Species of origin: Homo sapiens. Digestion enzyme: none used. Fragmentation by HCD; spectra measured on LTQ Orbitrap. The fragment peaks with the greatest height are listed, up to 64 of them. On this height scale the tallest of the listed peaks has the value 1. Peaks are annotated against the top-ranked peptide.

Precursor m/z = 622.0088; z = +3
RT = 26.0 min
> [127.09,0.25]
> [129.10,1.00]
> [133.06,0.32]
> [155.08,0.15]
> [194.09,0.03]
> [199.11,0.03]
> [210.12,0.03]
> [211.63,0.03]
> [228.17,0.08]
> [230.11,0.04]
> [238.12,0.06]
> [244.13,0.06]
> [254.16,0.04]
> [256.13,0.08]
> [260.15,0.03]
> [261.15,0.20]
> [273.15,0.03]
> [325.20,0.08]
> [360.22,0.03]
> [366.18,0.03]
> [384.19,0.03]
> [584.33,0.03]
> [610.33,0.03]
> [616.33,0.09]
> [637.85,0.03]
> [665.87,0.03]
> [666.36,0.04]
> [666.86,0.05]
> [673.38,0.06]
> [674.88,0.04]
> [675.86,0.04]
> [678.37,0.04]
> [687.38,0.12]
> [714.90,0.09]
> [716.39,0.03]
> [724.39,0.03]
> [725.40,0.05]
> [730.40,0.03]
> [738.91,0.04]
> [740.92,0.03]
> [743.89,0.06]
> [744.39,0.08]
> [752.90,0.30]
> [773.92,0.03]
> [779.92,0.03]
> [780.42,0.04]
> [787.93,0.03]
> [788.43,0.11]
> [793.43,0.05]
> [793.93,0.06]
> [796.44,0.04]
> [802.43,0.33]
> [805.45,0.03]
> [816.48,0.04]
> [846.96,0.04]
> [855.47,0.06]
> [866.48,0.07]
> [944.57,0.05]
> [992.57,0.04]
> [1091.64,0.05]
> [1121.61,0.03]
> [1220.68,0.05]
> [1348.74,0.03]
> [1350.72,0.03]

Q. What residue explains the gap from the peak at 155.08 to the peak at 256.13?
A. The gap comes to 101.05. The residue that fits is threonine (T), residue mass 101.05.

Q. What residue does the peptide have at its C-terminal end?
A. Residue: asparagine (N).

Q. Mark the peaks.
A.
a2 127.09
y1 133.06
b2 155.08
internal PT 199.11
internal VK 228.17
internal TQ 230.11
b3-H2O 238.12
y2-NH3 244.13
b3 256.13
y2 261.15
y3 360.22
b4-H2O 366.18
b4 384.19
precursor-NH3³⁺ 616.33
b11²⁺ 637.85
b12-H2O²⁺ 678.37
b12²⁺ 687.38
y12²⁺ 740.92
b13-H2O²⁺ 743.89
b13-NH3²⁺ 744.39
b13²⁺ 752.90
b14-H2O²⁺ 793.43
b14-NH3²⁺ 793.93
y13-NH3²⁺ 796.44
b14²⁺ 802.43
y14-NH3²⁺ 846.96
y14²⁺ 855.47
b15²⁺ 866.48

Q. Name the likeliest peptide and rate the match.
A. GPTQEFKKRTTVMVKN (0.99)

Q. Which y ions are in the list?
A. y1, y2, y3, y12 and y14.

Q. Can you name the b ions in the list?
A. b2, b3, b4, b11, b12, b13, b14 and b15.

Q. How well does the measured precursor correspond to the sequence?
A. With a calculated m/z of 622.0085, the error comes to +0.5 ppm.